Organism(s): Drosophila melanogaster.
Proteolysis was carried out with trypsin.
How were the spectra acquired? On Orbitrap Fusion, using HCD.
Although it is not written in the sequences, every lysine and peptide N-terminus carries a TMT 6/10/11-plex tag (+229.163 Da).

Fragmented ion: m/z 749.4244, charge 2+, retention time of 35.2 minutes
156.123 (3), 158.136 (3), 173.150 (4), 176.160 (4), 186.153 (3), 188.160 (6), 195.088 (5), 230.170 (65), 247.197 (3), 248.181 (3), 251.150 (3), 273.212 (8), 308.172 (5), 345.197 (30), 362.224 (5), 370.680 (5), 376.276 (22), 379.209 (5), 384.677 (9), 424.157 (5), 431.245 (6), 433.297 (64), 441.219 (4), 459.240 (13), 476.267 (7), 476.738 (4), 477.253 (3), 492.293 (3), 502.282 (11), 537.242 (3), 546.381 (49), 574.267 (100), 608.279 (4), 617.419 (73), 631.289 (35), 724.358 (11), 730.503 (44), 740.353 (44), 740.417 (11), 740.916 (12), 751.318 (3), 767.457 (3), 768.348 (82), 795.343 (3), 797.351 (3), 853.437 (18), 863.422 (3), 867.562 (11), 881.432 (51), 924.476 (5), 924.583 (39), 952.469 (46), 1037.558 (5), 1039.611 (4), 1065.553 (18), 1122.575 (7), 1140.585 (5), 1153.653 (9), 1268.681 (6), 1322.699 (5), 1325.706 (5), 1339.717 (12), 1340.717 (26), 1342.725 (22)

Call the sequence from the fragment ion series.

The precursor appears at m/z 749.4244 with charge 2+; its neutral mass is 1496.834 Da.

With water plus a proton (19.018) as the starting point, the y ladder from the C-terminus reads:
y1 376.276: +357.258 = K(+229.16)
y2 433.297: +57.021 = G
y3 546.381: +113.084 = L/I
y4 617.419: +71.038 = A
y5 730.503: +113.084 = L/I
y6 867.562: +137.059 = H
y7 924.583: +57.021 = G
y8 1039.611: +115.028 = D
y9 1153.653: +114.042 = N
Taking the last y ion from MH+ leaves 344.19 = D with the terminal +229.16

Start at 1.007 (a proton) and follow the b series from the N-terminus:
b1 345.197: +344.190 = D with the terminal +229.16
b2 459.240: +114.043 = N
b3 574.267: +115.027 = D
b4 631.289: +57.022 = G
b5 768.348: +137.059 = H
b6 881.432: +113.084 = L/I
b7 952.469: +71.037 = A
b8 1065.553: +113.084 = L/I
b9 1122.575: +57.022 = G
Gap between the last b ion and the whole peptide (MH+, less water): 357.26 = K(+229.16)

Calculated mass 1496.835 Da; matched peptide DNDGHLALGK. The mass differences alone cannot distinguish L from I.

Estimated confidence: confident
Fragment assignments:
* 195.088 = internal GH
* 230.170 = tag ion
* 251.150 = internal HL
* 308.172 = internal GHL
* 345.197 = b1
* 376.276 = y1
* 379.209 = internal GHLA
* 384.677 = b5++
* 424.157 = internal NDGH
* 431.245 = a2
* 433.297 = y2
* 441.219 = b6++
* 459.240 = b2
* 476.738 = b7++
* 546.381 = y3
* 574.267 = b3
* 617.419 = y4
* 631.289 = b4
* 730.503 = y5
* 740.353 = a5
* 740.417 = prec-H2O++
* 740.916 = prec-NH3++
* 751.318 = b5-NH3
* 768.348 = b5
* 853.437 = a6
* 863.422 = b6-H2O
* 867.562 = y6
* 881.432 = b6
* 924.476 = a7
* 924.583 = y7
* 952.469 = b7
* 1037.558 = a8
* 1039.611 = y8
* 1065.553 = b8
* 1122.575 = b9
* 1153.653 = y9